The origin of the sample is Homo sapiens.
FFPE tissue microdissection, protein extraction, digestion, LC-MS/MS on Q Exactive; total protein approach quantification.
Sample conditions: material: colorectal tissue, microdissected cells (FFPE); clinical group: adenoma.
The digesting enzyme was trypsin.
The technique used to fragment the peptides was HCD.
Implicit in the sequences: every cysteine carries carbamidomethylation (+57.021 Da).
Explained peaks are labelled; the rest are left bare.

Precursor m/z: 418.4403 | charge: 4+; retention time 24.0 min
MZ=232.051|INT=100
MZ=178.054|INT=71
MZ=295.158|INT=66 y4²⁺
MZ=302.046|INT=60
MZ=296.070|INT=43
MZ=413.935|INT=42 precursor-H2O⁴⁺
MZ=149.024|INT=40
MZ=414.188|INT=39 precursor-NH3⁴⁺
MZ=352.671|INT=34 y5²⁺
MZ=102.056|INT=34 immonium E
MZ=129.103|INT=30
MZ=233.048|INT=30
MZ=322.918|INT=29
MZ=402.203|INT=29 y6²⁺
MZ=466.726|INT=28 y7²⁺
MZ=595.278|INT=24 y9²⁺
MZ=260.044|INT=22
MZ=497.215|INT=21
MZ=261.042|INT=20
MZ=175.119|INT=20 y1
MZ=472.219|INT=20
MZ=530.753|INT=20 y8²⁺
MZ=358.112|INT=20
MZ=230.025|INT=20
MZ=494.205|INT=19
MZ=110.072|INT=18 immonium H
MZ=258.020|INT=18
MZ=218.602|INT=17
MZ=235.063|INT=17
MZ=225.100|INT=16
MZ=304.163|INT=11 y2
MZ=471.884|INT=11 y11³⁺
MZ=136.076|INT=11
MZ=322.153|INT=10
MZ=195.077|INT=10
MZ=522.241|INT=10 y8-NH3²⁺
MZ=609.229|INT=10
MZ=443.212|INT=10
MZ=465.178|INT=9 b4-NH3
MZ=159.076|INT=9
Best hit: QESHEQEVN[Deamidated]REER
Estimated confidence: 99%
Error: +1.7 ppm
Source protein: Apolipoprotein B receptor (APOBR, Q0VD83)
Location: 160-172
Protein's organism: Homo sapiens
Precursor neutral mass: 1669.732 Da